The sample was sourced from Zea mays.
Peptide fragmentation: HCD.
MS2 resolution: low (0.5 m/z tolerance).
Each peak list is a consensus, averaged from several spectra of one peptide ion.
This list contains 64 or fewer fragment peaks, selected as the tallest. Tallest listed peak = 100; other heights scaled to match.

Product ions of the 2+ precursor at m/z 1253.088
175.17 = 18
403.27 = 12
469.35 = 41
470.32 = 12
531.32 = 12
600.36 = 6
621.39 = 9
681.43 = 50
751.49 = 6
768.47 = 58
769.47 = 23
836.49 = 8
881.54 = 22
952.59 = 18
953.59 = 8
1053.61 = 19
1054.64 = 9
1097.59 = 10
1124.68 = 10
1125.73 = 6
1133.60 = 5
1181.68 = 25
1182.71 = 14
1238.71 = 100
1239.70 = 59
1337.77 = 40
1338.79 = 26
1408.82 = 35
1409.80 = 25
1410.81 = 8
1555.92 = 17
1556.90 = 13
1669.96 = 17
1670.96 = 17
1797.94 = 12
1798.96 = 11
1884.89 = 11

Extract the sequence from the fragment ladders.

The neutral mass of the precursor (m/z 1253.088, 2+) is 2504.161 Da.

y ions in order from the C-terminus, measured from water plus a proton (19.018):
y1 175.17: +156.15 = R
y3 469.35: +294.18 = a gap that could be F + F, or F + M(+15.99), or M + Y, or M(+15.99) + M(+15.99)
y5 681.43: +212.08 = a gap that could be D + P, or L/I + V
y6 768.47: +87.04 = S
y7 881.54: +113.07 = L/I
y8 952.59: +71.05 = A
y9 1053.61: +101.02 = T
y10 1124.68: +71.07 = A
y11 1181.68: +57.00 = G
y12 1238.71: +57.03 = G
y13 1337.77: +99.06 = V
y14 1408.82: +71.05 = A
y15 1555.92: +147.10 = F
y16 1669.96: +114.04 = N
y? 1797.94: +127.98 = a gap that could be K/Q, or A + G
y? 1884.89: +86.95 = S
From the final y ion to the full peptide (MH+): 620.28 = a stretch that the mass alone does not identify

The b series is read from the N-terminus and starts from a proton (1.007):
b? 403.27: +402.26 = a stretch that the mass alone does not identify
b? 621.39: +218.12 = a gap that could be A + F, or A + M(+15.99), or C + D, or M + S
b? 836.49: +215.10 = a gap that could be K/Q + S, or N + T
b? 1097.59: +261.10 = a gap that could be F + N, or M(+15.99) + N

What the steps support is (402.26 Da)(218.12 Da)S(127.98 Da)NFAVGGATALS(212.08 Da)(294.18 Da)R; they leave the rest open. I and L are not distinguished.

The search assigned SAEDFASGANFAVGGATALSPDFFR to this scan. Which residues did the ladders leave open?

SAED weighs 402.139, for the gap of 402.26.
FA weighs 218.106, for the gap of 218.12.
GA weighs 128.059, for the gap of 127.98.
PD weighs 212.080, for the gap of 212.08.
FF weighs 294.137, for the gap of 294.18.
Whole peptide: calculated 2504.161 Da, measured 2504.161.

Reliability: 0.99
Fragment assignments:
ion	m/z
y12	1238.71
y12 M+1	1239.70
y6	768.47
y5	681.43
y3	469.35
y13	1337.77
y14	1408.82
y13 M+1	1338.79
y14 M+1	1409.80
y11	1181.68
y6 M+1	769.47
y7	881.54
y9	1053.61
y8	952.59
y1	175.17
y15	1555.92
y16	1669.96
y16 M+1	1670.96
y11 M+1	1182.71
y15 M+1	1556.90
b4	403.27
y3 M+1	470.32
y18	1797.94
y18 M+1	1798.96
y19	1884.89
y10	1124.68
b11	1097.59
b6	621.39
y9 M+1	1054.64
y8 M+1	953.59
b9	836.49
y10 M+1	1125.73
y6-NH3	751.49